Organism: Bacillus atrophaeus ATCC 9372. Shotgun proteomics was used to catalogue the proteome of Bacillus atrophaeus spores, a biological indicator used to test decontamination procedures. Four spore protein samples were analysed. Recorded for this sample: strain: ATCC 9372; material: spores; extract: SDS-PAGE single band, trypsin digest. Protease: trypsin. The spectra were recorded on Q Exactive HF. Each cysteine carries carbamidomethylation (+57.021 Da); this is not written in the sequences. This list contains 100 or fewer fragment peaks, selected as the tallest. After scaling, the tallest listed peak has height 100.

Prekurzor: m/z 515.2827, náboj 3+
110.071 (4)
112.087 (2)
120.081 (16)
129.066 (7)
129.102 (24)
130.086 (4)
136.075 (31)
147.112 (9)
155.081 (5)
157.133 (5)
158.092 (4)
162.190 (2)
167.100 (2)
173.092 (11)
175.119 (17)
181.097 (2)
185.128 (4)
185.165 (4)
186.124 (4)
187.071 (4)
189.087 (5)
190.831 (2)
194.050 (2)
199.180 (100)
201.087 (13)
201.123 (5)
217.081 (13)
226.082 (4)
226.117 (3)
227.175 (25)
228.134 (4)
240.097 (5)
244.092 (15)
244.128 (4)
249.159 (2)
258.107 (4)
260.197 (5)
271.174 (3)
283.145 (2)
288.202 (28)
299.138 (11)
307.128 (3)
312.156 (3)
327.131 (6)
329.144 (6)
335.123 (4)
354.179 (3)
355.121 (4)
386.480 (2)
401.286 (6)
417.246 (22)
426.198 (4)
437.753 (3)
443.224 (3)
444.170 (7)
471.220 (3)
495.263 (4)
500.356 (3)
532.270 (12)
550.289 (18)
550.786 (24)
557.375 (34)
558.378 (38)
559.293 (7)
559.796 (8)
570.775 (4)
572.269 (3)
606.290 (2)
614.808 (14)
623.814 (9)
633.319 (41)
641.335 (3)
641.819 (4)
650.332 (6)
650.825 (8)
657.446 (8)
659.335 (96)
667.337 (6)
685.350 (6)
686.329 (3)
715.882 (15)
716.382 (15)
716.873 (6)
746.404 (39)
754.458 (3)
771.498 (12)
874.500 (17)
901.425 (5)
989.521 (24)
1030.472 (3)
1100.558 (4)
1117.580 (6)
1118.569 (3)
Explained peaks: 175.119 [y(1)+ +R], 288.202 [y(2)+ +L], 417.246 [y(3)+ +E], 532.270 [y(4)+ +D], 633.319 [y(5)+ +T], 746.404 [y(6)+ +L], 874.500 [y(7)+ +K], 437.753 [y(7)++], 989.521 [y(8)+ +D], 495.263 [y(8)++], 1117.580 [y(9)+ +Q], 559.293 [y(9)++], 623.814 [y(10)++ +E], 659.335 [y(11)++ +A], 715.882 [y(12)++ +I], 227.175 [b(2)+ +LI], 158.092 [y(1)-NH3+], 271.174 [y(2)-NH3+], 1100.558 [y(9)-NH3+], 550.289 [y(9)-H2O++], 550.786 [y(9)-NH3++], 614.808 [y(10)-H2O++], 650.332 [y(11)-H2O++], 650.825 [y(11)-NH3++], 199.180 [a(2)+], 157.133 [int(IA-CO)], 173.092 [int(AE-CO)], 185.128 [int(IA)], 189.087 [int(TD-CO)], 201.087 [int(AE)], 217.081 [int(TD)], 240.097 [int(EQ-H2O)], 244.092 [int(QD)], 244.128 [int(DK)], 258.107 [int(EQ)], 329.144 [int(AEQ)], 444.170 [int(AEQD)], 112.087 [imm R-NH3], 559.796 [y(9)++ iso1], 716.382 [y(12)++ iso1]
Call: LIAEQDKLTDELR (0.99)
Modifications: none
Formula: C66H114N18O24
Calculated monoisotopic mass: 1542.8253 Da
Matched intensity: 66%
Cleavages seen: 12 of 12
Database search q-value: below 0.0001
From protein: RNA helicase (BATR1942_21115, A0ABM5M4F1)
Taxon: Bacillus atrophaeus
Precursor neutral mass: 1542.826 Da